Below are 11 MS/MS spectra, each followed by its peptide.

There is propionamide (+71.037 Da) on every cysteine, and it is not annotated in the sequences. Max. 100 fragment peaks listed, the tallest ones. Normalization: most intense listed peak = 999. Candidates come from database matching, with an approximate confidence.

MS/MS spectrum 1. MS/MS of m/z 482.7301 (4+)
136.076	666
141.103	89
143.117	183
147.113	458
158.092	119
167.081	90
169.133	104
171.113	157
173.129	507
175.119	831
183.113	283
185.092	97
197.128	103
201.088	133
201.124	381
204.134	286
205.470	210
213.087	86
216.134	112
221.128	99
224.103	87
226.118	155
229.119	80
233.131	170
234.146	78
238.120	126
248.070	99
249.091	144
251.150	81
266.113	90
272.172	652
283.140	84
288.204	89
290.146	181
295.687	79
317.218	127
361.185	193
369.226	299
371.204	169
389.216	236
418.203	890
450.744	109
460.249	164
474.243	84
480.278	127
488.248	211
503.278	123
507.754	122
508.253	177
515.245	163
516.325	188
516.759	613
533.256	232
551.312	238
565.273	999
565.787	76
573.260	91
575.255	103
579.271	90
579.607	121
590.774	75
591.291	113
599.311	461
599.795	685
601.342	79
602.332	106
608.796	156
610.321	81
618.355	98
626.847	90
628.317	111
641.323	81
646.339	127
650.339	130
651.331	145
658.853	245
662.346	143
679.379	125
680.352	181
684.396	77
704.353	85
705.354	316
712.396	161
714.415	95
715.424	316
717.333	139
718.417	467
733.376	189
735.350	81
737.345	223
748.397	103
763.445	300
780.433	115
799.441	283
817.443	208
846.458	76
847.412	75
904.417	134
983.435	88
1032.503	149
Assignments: immonium Y 136.076, y1-NH3 158.092, y1 175.119, b2 216.134, y5++ 283.140, y3 361.185, y4 418.203, b8++ 488.248, b9-H2O++ 507.754, b9-NH3++ 508.253, b9++ 516.759, y14+++ 533.256, y5 565.273, b11-H2O++ 599.795, b11++ 608.796, b7 846.458, b9 1032.503
Candidate sequences:
* KSDRPVYEGPSM[Oxidation]FGGER, very high
Mass error: +1.0 ppm; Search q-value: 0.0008

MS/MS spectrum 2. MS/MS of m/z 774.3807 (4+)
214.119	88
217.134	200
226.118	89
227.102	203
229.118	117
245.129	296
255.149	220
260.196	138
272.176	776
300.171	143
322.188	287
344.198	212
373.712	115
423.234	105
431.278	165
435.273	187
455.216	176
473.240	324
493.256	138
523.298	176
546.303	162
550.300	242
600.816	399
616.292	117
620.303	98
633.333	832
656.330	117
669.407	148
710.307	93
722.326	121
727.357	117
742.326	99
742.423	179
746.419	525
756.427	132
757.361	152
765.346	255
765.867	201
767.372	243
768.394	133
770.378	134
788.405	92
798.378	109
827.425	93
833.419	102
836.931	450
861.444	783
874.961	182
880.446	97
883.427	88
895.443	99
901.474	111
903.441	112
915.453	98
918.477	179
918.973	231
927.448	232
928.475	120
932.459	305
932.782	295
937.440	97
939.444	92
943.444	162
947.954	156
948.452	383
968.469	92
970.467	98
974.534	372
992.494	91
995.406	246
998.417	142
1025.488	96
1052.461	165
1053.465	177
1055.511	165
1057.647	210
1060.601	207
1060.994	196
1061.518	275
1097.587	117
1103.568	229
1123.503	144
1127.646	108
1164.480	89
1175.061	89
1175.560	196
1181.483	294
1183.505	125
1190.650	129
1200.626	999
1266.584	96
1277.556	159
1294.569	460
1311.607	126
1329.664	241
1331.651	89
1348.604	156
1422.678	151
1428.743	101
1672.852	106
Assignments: internal-PF-CO 217.134, internal-EP 227.102, internal-VE 229.118, internal-PF 245.129, a2 272.176, b2 300.171, internal-PFV 344.198, y6++ 373.712, y3 431.278, internal-VEPE 455.216, internal-PFVE 473.240, y4 546.303, y10++ 600.816, y5 633.333, y11-H2O++ 656.330, y6 746.419, y13++ 788.405, y14++ 836.931, y7 861.444, b15++ 883.427, y24+++ 932.459, b16-NH3++ 939.444, b16++ 947.954, y8 974.534, b9 1052.461, b9 isotope 1053.465, b18++ 1060.994, y9 1103.568, b10-NH3 1164.480, b20++ 1175.061, b20++ isotope 1175.560, b10 1181.483, y10 1200.626, b22-NH3++ 1266.584, b11-NH3 1277.556, b11 1294.569, y11 1329.664, b12 1422.678, y12 1428.743, y14 1672.852
Candidate sequences:
* WINAGHEEDELKPFVEPELDISDQKR, very high
Mass error: -3.4 ppm; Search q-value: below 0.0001

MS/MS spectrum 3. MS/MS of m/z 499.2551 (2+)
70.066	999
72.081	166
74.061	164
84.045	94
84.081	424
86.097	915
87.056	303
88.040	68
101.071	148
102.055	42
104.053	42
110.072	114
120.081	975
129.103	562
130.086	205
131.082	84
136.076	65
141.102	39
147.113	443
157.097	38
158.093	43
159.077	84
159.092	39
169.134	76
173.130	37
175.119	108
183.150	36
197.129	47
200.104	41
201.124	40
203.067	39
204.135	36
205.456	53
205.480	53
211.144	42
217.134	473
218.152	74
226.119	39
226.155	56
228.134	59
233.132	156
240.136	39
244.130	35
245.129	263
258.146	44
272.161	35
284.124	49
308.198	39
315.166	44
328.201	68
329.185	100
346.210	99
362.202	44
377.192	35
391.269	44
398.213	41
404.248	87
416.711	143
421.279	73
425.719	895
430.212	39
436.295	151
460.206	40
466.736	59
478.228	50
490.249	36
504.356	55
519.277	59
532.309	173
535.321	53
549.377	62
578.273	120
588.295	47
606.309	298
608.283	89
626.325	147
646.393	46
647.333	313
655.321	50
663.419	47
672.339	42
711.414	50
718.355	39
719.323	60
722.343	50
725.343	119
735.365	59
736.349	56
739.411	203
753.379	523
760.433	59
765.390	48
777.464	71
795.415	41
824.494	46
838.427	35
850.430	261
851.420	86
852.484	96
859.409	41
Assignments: immonium P 70.066, immonium E-H2O 84.045, immonium K-NH3 84.081, immonium D 88.040, immonium E 102.055, immonium F 120.081, y1-H2O 129.103, y1-NH3 130.086, y1 147.113, internal-SD 203.067, a2 217.134, internal-DK 244.130, b2 245.129, y2-H2O 258.146, y6++ 377.192, y3 404.248, y7-H2O++ 416.711, y7++ 425.719, internal-SDKE 460.206, internal-FSDK 478.228, parent-H2O++ 490.249, y4 519.277, y5-H2O 588.295, y5 606.309, y6-H2O 735.365, y6-NH3 736.349, y6 753.379, y7 850.430
Candidate sequences:
* FPFSDKEK, very high
Mass error: +4.0 ppm; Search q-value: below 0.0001

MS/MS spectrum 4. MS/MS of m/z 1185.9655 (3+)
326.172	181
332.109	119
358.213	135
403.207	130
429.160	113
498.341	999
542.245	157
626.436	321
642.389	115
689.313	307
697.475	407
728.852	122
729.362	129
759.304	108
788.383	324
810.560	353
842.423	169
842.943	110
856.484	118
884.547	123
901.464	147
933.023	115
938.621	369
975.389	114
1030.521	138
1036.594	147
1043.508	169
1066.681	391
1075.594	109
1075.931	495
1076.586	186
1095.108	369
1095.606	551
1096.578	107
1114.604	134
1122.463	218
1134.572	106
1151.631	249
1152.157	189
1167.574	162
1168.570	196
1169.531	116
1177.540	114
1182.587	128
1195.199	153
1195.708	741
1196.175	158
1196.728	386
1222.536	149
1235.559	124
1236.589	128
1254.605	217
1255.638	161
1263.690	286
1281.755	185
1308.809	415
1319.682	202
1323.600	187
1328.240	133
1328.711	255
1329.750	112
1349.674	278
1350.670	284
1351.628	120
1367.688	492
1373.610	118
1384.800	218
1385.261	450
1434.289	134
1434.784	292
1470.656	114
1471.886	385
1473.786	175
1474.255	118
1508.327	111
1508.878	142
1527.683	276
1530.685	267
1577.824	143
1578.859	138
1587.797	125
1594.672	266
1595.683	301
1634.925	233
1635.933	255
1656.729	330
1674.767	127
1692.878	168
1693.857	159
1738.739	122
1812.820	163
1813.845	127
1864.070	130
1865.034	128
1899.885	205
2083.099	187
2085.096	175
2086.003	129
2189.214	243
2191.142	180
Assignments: internal-DPL 326.172, b3 332.109, internal-PLF 358.213, b4 429.160, y4 498.341, b5 542.245, y5 626.436, b6 689.313, y6 697.475, b7 788.383, y7 810.560, b8 901.464, y8 938.621, b9 1030.521, y9 1066.681, y27+++ 1075.594, y18++ 1095.108, y18++ isotope 1095.606, y19++ 1151.631, b10 1167.574, b10 isotope 1168.570, y10 1195.708, b11-H2O 1236.589, b11 1254.605, y21++ 1263.690, y11 1308.809, y22-NH3++ 1319.682, b12-H2O 1349.674, b12-H2O isotope 1350.670, b12 1367.688, y24++ 1434.289, y24++ isotope 1434.784, y12 1471.886, b14 1577.824, y13 1634.925, y13 isotope 1635.933, b15 1692.878, y15 1864.070, y18 2189.214
Candidate sequences:
* SEDPLFVLEHSLPIDTQYYLEQQLAKPLLR, very high
Mass error: +2.4 ppm; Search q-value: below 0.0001

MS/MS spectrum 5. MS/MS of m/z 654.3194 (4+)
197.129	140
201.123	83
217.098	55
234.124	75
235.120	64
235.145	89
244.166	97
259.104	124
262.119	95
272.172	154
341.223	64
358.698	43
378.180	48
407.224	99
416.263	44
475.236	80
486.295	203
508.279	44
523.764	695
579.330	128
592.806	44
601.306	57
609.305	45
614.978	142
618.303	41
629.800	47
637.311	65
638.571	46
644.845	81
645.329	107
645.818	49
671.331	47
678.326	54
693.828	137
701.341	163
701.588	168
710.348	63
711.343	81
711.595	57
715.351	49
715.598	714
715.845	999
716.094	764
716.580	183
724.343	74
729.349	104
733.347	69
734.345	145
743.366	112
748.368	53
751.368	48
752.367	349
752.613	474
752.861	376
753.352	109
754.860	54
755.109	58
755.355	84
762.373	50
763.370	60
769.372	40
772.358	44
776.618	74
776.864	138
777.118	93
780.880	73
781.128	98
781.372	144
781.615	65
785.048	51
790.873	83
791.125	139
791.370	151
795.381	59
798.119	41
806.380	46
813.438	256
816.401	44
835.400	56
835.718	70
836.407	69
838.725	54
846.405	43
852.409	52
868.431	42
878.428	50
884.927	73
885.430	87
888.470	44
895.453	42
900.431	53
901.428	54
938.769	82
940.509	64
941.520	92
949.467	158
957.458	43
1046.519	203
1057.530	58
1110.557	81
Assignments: a2 235.145, y6++ 358.698, y7++ 407.224, y4 416.263, y5 579.330, y10++ 592.806, y12++ 693.828, y13++ 743.366, y7 813.438, y14++ 836.407, b8 846.405, y15++ 884.927, y15++ isotope 885.430
Candidate sequences:
* VYM[Oxidation]GHGGKPWVSDFSHPHYLAGR, high
Mass error: +5.7 ppm; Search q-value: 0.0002

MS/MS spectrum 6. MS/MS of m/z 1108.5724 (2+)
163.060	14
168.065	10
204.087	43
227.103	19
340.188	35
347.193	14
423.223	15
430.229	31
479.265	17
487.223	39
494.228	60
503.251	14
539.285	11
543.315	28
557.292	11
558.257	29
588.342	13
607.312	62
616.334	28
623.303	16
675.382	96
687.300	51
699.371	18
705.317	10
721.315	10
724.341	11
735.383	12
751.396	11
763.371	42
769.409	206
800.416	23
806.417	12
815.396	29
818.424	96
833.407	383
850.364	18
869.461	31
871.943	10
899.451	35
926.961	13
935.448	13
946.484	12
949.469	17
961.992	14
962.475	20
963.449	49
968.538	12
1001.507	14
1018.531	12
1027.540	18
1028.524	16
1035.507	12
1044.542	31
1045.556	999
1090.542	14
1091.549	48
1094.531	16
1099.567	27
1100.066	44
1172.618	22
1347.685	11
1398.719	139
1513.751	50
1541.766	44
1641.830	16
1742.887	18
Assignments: y4 479.265, b6-H2O 557.292, y6 675.382, b8-H2O 800.416, b8 818.424, y8 869.461, y16++ 871.943, y18-NH3++ 949.469, b19++ 961.992, y9 968.538, y19++ 1001.507, b20++ 1035.507, parent-H2O++ 1099.567, parent-NH3++ 1100.066, y11 1172.618, b13 1347.685, y13 1398.719, y14 1513.751, b15 1541.766, y15 1641.830, y16 1742.887
Candidate sequences:
* LTSTATKDPEGFVGHPVNAFK, very high
Mass error: +1.3 ppm; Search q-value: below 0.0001

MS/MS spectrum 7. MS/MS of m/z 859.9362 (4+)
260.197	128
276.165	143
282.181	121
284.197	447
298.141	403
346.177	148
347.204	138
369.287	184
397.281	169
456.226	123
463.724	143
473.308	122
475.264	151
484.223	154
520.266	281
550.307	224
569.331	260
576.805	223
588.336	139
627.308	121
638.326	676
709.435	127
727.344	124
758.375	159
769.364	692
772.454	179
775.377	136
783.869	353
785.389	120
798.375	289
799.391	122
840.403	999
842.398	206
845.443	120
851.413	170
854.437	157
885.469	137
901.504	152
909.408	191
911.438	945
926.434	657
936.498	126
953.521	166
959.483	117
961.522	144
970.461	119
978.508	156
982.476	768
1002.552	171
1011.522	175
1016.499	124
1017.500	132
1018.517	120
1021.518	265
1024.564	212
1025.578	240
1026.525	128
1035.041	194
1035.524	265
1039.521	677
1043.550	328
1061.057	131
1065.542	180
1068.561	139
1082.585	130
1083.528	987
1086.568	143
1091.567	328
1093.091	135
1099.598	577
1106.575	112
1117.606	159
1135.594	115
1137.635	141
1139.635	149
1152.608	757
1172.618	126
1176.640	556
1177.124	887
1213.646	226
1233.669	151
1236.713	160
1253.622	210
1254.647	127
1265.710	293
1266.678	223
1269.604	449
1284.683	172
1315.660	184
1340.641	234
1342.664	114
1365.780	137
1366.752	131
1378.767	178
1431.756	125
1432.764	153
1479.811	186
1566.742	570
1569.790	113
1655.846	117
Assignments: y2 276.165, internal-IPA 282.181, internal-PEA 298.141, y3 347.204, y8++ 456.226, y4 475.264, y5 638.326, b7 709.435, y6 769.364, y14++ 783.869, y7 840.403, y8 911.438, y9 982.476, b9 1024.564, y10 1083.528, b10-NH3 1135.594, b10 1152.608, b11 1265.710, y11 1269.604, y12 1340.641, b12 1378.767, y14 1566.742
Candidate sequences:
* IIPALSNWEQILYVTEPEAWTAAAMYQATR, very high
Mass error: -0.5 ppm; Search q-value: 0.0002

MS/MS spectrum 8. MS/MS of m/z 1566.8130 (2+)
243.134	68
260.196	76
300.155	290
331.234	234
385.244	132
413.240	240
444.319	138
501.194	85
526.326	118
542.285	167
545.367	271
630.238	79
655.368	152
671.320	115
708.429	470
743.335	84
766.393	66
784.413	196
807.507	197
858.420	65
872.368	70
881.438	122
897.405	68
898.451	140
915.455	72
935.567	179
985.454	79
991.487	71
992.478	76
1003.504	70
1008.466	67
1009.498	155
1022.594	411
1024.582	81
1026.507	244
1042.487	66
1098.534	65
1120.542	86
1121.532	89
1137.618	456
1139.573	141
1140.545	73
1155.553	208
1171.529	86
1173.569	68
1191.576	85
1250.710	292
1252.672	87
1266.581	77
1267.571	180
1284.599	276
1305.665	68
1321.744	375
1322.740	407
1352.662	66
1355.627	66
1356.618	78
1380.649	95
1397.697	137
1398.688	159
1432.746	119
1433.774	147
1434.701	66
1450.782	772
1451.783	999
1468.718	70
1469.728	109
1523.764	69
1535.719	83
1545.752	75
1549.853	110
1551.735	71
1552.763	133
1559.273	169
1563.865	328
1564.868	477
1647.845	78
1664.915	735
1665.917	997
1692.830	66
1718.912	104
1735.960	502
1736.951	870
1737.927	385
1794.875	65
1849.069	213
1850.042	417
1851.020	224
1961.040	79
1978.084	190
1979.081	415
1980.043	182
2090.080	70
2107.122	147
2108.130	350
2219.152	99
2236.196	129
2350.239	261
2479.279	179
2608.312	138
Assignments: internal-LE 243.134, y2 260.196, b3 300.155, y3 331.234, a4 385.244, b4 413.240, y4 444.319, internal-EENQ 501.194, b5 526.326, y5 545.367, b6 655.368, y6 708.429, b7-H2O 766.393, b7 784.413, y7 807.507, b8-NH3 881.438, b8 898.451, y9 935.567, b9-NH3 1009.498, y10 1022.594, b9 1026.507, y11 1137.618, b10 1155.553, y12 1250.710, b11-H2O 1266.581, b11-NH3 1267.571, b11 1284.599, y13 1321.744, y13 isotope 1322.740, b12-NH3 1380.649, b12 1397.697, y14-NH3 1433.774, y14 1450.782, y14 isotope 1451.783, b13 1468.718, b13 isotope 1469.728, b14-H2O 1551.735, b14-NH3 1552.763, y15 1563.865, y15 isotope 1564.868, y16 1664.915, y16 isotope 1665.917, y17-NH3 1718.912, y17 1735.960, y17 isotope 1736.951, b16-NH3 1794.875, y19-NH3 1961.040, y19 1978.084, y19 isotope 1979.081, y20-NH3 2090.080, y20 2107.122, y20 isotope 2108.130
Candidate sequences:
* LADLLEENQEELATIEALDSGAVYTLALK, very high
Mass error: -0.4 ppm; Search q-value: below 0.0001

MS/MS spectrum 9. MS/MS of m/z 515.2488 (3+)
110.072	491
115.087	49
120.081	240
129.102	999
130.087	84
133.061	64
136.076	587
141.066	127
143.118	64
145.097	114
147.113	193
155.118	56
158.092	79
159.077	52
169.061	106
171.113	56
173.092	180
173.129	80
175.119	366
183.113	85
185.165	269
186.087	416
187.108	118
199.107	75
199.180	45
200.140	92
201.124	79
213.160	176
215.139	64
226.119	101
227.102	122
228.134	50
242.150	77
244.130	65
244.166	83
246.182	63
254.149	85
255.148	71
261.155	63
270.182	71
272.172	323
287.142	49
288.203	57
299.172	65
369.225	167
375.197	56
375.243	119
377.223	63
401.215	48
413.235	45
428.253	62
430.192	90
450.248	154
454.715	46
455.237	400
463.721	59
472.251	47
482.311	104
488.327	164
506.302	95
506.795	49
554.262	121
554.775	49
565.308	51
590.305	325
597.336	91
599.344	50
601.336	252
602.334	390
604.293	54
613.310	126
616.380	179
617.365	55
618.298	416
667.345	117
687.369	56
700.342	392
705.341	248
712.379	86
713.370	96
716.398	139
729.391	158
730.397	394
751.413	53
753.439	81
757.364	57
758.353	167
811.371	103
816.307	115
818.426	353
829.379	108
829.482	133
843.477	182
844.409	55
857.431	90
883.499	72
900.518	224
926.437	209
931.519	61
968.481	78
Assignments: immonium F 120.081, immonium Y 136.076, y1-NH3 158.092, y1 175.119, y3 450.248, y7-H2O++ 454.715, b4 455.237, y7++ 463.721, a5 590.305, y4 613.310, b5 618.298, y5 700.342, y6-H2O 811.371, y6 829.379, y7 926.437
Candidate sequences:
* RPSNYPESYFQR, very high
Mass error: +2.0 ppm; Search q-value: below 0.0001

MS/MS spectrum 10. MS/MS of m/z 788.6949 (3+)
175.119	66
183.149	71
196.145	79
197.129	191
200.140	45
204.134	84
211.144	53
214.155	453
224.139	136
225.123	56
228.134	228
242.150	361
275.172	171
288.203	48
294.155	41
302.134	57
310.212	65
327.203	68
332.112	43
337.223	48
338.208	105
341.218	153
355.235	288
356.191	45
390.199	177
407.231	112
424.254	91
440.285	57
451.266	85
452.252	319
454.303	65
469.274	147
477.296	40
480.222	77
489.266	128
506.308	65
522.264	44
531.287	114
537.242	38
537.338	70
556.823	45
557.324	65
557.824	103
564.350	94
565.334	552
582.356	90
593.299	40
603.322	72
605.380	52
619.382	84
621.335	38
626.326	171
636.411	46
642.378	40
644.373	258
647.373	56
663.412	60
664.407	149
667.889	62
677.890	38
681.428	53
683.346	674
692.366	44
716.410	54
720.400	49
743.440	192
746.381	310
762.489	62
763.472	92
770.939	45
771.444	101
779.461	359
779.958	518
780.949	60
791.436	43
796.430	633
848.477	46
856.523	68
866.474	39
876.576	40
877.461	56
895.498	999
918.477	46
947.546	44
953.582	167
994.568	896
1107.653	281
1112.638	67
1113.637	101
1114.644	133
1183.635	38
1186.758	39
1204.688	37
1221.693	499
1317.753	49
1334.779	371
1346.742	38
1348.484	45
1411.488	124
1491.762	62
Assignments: y1 175.119, y2 288.203, y8++ 477.296, y4 531.287, y5 644.373, y6 743.440, y7 856.523, y8 953.582, y10 1183.635, b11 1411.488
Candidate sequences:
* NM[Oxidation]FHPM[Oxidation]DFEDDPLVLNEIR, high
Mass error: +2.8 ppm; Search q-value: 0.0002

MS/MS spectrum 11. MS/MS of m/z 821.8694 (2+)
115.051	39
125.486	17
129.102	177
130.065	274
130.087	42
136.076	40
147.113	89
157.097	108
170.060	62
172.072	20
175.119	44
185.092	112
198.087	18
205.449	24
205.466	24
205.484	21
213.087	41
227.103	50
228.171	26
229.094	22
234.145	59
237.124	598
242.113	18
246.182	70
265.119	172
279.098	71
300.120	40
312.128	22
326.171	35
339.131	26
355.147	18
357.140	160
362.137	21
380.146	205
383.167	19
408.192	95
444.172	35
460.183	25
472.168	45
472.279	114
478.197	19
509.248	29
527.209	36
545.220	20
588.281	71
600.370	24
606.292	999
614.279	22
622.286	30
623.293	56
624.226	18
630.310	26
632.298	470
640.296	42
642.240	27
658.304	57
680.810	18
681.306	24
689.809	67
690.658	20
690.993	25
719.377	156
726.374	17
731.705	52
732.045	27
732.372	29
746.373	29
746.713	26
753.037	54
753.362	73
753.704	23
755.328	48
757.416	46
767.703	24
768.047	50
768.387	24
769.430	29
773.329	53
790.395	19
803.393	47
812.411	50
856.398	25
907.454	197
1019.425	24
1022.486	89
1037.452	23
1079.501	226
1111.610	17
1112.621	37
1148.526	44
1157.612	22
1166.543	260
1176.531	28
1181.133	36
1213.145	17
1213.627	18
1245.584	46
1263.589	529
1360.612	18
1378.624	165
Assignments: y1-H2O 129.102, y1-NH3 130.087, immonium Y 136.076, y1 147.113, internal-PS-CO 157.097, internal-PS 185.092, internal-DP 213.087, y2 234.145, a2 237.124, internal-PSG 242.113, b2 265.119, internal-YD 279.098, internal-DPS 300.120, internal-DPSG 357.140, b3-H2O 362.137, b3 380.146, y3 408.192, internal-PSGDS 444.172, internal-PTCS 460.183, internal-PSGDST 545.220, y5-H2O 588.281, y5 606.292, y12-H2O++ 623.293, y12++ 632.298, y13-H2O++ 680.810, y13-NH3++ 681.306, y13++ 689.809, y6 719.377, y7-NH3 803.393, y8 907.454, b10-H2O 1019.425, y9 1022.486, b10 1037.452, y10 1079.501, y11-H2O 1148.526, y11 1166.543, y12-H2O 1245.584, y12 1263.589, y13-H2O 1360.612, y13 1378.624
Candidate sequences:
* TYDPSGDSTLPTCSK, very high
Mass error: +3.1 ppm; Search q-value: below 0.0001

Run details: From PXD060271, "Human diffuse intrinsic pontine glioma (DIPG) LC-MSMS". organism=Homo sapiens. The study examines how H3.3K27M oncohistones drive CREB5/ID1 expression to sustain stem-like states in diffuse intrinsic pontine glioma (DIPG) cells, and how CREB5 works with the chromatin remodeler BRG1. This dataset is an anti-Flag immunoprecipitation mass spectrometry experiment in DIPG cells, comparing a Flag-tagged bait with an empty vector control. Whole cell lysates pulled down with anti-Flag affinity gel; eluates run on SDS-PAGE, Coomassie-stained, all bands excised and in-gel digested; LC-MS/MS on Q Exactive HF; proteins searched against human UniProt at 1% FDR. Enzymatic digestion was performed using trypsin. Measured on Q Exactive HF (HCD).